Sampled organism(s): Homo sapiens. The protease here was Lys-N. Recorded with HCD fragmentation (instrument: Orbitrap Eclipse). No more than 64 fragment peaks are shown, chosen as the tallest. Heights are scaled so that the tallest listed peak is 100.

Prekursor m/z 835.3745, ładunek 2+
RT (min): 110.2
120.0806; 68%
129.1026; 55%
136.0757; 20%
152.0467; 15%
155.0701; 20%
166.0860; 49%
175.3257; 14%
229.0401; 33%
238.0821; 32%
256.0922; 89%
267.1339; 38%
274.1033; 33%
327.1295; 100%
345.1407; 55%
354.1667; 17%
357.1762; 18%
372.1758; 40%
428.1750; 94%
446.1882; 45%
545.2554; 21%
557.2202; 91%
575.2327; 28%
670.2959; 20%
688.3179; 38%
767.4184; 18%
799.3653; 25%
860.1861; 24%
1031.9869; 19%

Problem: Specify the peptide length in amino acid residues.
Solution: It has 15 residues.

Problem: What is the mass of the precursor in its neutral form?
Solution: A neutral mass of 1668.734 Da follows from (m/z − 1.00728) × 2.

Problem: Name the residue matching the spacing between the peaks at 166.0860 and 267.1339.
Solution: The interval measures 101.0479 and matches threonine (T), residue mass 101.0477.

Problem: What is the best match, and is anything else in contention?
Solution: (ac)-GSSATEIEELENTTF 99%

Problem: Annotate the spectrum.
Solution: 166.0860 [y1], 267.1339 [y2], 274.1033 [b3], 345.1407 [b4], 446.1882 [b5], 575.2327 [b6], 688.3179 [b7], 256.0922 [b3-H2O], 327.1295 [b4-H2O], 428.1750 [b5-H2O], 557.2202 [b6-H2O], 354.1667 [internal EIE-H2O], 357.1762 [internal LEN], 372.1758 [internal EIE], 120.0806 [immonium F]

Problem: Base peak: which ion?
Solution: The peak at m/z 327.1295 is b4-H2O: the first 4 residues (GSSA), charge 1+ after loss of water.

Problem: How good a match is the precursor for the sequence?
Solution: theoretical_mz=835.3756; error=-1.3 ppm.

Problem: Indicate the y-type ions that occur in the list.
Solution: y1 and y2.

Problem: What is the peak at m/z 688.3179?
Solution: The ion at m/z 688.3179 is b7, corresponding to the first 7 residues (GSSATEI), charge 1+.